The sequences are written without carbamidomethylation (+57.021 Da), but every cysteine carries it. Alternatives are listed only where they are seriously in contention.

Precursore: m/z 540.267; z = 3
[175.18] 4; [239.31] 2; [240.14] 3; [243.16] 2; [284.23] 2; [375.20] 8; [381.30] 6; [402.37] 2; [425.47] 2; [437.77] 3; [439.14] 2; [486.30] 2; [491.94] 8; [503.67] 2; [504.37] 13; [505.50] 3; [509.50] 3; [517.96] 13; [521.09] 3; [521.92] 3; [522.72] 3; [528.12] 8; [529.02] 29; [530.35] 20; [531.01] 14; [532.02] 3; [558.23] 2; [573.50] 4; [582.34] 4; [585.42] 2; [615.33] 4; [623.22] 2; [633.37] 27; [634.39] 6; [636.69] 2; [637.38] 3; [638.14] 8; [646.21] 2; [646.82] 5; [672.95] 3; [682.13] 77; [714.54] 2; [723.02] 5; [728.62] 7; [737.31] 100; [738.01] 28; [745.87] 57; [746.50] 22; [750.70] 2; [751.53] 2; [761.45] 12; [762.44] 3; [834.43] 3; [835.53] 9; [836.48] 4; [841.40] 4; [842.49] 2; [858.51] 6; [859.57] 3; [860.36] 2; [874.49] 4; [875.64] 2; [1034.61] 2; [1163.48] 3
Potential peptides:
- KQAQECLKEEAER: near certain
Elemental formula: C65H111N21O25S | Theoretical neutral mass: 1617.7781 Da | Matched intensity: 64% | Backbone bonds with an ion: 10 of 12 | Neutral mass: 1617.779 Da | Residues the ladder does not order: A3-Q4, A11-E12
Assignments:
[175.18] 4 y1; [239.31] 2 none; [240.14] 3 none; [243.16] 2 none; [284.23] 2 none; [375.20] 8 y3; [381.30] 6 y6²⁺; [402.37] 2 none; [425.47] 2 none; [437.77] 3 y7²⁺; [439.14] 2 none; [486.30] 2 y4-H2O; [491.94] 8 y12-H2O³⁺ or y12-NH3³⁺; [503.67] 2 none; [504.37] 13 y4; [505.50] 3 y4 isotope; [509.50] 3 none; [517.96] 13 y8²⁺; [521.09] 3 none; [521.92] 3 none; [522.72] 3 none; [528.12] 8 none; [529.02] 29 none; [530.35] 20 none; [531.01] 14 none; [532.02] 3 none; [558.23] 2 none; [573.50] 4 none; [582.34] 4 y9²⁺; [585.42] 2 b5; [615.33] 4 y5-H2O; [623.22] 2 none; [633.37] 27 y5; [634.39] 6 y5 isotope; [636.69] 2 none; [637.38] 3 y10-H2O²⁺; [638.14] 8 none; [646.21] 2 none; [646.82] 5 none; [672.95] 3 none; [682.13] 77 y11²⁺; [714.54] 2 none; [723.02] 5 b12²⁺; [728.62] 7 none; [737.31] 100 y12-H2O²⁺ or y12-NH3²⁺; [738.01] 28 none; [745.87] 57 y12²⁺; [746.50] 22 none; [750.70] 2 none; [751.53] 2 none; [761.45] 12 y6; [762.44] 3 y6 isotope; [834.43] 3 none; [835.53] 9 none; [836.48] 4 none; [841.40] 4 none; [842.49] 2 none; [858.51] 6 b7; [859.57] 3 b7 isotope; [860.36] 2 none; [874.49] 4 y7; [875.64] 2 y7 isotope; [1034.61] 2 y8; [1163.48] 3 y9

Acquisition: Species in the dataset: Acetobacterium wieringae and Anaerotignum neopropionicum DSM 3847. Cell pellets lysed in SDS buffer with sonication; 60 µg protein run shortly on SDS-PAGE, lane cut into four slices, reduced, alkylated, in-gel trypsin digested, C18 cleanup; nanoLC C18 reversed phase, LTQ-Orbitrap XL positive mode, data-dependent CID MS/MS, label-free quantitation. The sample: strain: Acetobacterium wieringae strain JM + Anaerotignum neopropionicum DSM 3847; material: cell pellet; treatment: carbon monoxide with 20 mM acetate; medium: basal medium with 1 mM formate, 0.1 g/L yeast extract, 20 mM acetate, CO/N2/CO2 (50:30:20) headspace; time: day 15; extract: SDS lysate, in-gel trypsin digest; fraction: gel slice 3. Cleavage enzyme: trypsin. Fragmentation mode: CID. The fragment scans are low resolution (about ±0.5 m/z).